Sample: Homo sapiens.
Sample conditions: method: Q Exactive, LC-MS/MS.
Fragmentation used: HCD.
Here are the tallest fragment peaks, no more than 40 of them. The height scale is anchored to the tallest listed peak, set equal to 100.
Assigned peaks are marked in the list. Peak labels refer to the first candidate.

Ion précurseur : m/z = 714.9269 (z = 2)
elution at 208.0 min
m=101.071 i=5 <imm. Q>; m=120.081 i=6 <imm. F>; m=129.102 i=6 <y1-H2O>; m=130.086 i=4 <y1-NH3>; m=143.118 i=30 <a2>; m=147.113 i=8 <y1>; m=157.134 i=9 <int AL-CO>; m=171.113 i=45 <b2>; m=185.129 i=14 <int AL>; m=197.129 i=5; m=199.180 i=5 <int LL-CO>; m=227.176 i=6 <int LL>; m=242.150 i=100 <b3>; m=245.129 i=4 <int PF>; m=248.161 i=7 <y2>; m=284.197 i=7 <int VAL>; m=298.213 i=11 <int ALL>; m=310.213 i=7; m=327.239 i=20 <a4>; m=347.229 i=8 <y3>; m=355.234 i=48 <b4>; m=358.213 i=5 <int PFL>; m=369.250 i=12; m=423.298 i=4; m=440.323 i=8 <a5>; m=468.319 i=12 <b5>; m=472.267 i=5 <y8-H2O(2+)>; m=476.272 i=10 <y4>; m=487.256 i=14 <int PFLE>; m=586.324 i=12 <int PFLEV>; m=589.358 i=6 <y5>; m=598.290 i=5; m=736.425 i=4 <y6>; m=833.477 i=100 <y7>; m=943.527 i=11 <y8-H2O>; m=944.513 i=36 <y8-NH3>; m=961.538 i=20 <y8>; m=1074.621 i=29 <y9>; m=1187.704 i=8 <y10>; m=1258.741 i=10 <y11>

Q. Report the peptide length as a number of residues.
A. Residue count: 13.

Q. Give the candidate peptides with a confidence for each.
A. AVALLQPFLEVTK
Confidence: firm

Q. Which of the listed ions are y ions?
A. y1, y2, y3, y4, y5, y6, y7, y8, y9, y10 and y11.

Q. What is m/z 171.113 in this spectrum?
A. The ion b2 accounts for m/z 171.113: the first 2 residues (AV), charge 1+.